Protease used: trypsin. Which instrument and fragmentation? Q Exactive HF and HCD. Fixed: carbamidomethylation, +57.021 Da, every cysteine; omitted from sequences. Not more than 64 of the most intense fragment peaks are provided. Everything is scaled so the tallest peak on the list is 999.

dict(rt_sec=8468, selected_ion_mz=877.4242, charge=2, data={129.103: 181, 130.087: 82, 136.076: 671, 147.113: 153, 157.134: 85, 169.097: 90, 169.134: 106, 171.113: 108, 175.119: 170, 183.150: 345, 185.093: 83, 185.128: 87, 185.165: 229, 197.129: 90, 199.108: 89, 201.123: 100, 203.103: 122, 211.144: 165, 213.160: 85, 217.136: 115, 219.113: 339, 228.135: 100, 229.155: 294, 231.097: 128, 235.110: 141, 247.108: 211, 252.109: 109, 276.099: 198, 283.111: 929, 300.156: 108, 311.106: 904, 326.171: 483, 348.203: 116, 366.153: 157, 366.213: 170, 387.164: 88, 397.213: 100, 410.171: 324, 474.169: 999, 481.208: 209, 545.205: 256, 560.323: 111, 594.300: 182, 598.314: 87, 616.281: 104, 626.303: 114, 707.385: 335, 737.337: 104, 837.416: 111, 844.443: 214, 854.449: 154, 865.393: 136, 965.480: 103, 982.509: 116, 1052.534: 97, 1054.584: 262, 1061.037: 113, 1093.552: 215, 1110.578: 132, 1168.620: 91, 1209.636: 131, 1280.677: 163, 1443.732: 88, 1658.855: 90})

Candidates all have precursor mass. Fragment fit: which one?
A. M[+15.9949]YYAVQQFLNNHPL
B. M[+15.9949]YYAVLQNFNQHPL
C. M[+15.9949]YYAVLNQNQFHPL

Choice A (M[+15.9949]YYAVQQFLNNHPL). Matched b and y ions per candidate: 13 for A, 9 for B and 9 for C.

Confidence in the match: high
Ion assignments:
229.155  y2
366.213  y3
594.300  y5
707.385  y6
854.449  y7
982.509  y8
1110.578  y9
1209.636  y10
1280.677  y11
1443.732  y12
311.106  b2
474.169  b3
545.205  b4
211.144  y2-H2O
348.203  y3-H2O
837.416  y7-NH3
965.480  y8-NH3
1093.552  y9-NH3
247.108  b2-CH4SO
410.171  b3-CH4SO
481.208  b4-CH4SO
283.111  a2
171.113  AV internal
228.135  VQ internal
235.110  YA internal
252.109  NH internal
366.153  NNH internal
136.076  immonium Y